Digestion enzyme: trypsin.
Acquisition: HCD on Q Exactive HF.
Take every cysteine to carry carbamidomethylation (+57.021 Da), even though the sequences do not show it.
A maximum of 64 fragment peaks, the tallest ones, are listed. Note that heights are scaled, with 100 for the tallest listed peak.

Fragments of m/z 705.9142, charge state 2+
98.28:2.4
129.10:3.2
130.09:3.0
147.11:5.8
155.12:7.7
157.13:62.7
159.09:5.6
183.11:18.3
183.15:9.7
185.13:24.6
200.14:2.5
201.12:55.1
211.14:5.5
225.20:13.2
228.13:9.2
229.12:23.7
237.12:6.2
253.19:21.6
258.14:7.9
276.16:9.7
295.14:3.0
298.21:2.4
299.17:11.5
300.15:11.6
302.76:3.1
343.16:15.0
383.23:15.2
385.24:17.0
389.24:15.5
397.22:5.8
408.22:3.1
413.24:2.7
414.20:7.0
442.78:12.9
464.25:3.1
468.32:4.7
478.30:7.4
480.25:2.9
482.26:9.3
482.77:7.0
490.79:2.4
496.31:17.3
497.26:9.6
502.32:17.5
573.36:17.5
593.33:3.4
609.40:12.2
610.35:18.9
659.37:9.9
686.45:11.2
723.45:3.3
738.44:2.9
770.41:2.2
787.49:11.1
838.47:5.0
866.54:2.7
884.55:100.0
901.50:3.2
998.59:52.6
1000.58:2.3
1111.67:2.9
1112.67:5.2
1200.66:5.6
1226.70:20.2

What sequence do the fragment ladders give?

Charge 2+ and m/z 705.9142 put the neutral mass of the precursor at 1409.814 Da.

Beginning at water plus a proton (19.018), read the y ions from the C-terminus:
y1 147.11: +128.09 = K
y2 276.16: +129.05 = E
y3 389.24: +113.08 = L/I
y4 502.32: +113.08 = L/I
y5 573.36: +71.04 = A
y6 686.45: +113.09 = L/I
y7 787.49: +101.04 = T
y8 884.55: +97.06 = P
y9 998.59: +114.04 = N
y10 1111.67: +113.08 = L/I
y11 1226.70: +115.03 = a mass that would fit D
Last y ion to whole peptide (MH+): 184.12 = a gap (could be A + L/I, in either order)

b series, reading in from the N-terminus, initial value a proton (1.007):
b2 185.13: +184.12 = a gap (could be A + L/I, in either order)
b3 300.15: +115.02 = a mass that would fit D
b4 413.24: +113.09 = L/I
b(n) 838.47: +425.23 = a gap, not read here

Putting the steps together: <184.12><115.02>LNPTLALLEK. This is not a full sequence. L is written for L/I.

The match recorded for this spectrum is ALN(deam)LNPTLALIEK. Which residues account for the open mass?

184.12 = AL (calculated 184.121)
115.02 = N(deam) (calculated 115.027)
Calculated mass 1409.813 Da; observed 1409.814 Da.

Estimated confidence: firm
Peak annotations:
y1-H2O	129.10
y1-NH3	130.09
y1	147.11
a2	157.13
b2	185.13
internal LN-CO	200.14
internal LN(deam)-CO	201.12
internal LN	228.13
internal LN(deam)	229.12
y2-H2O	258.14
y2	276.16
internal LAL	298.21
b3	300.15
internal N(deam)LN	343.16
internal PTLA	383.23
y7-H2O++	385.24
y3	389.24
b4	413.24
y8++	442.78
y9-H2O++	490.79
internal PTLAL	496.31
y4	502.32
y5	573.36
internal PTLALI	609.40
y6	686.45
y7	787.49
b8	838.47
y8-H2O	866.54
y8	884.55
y9	998.59
y10	1111.67
y11	1226.70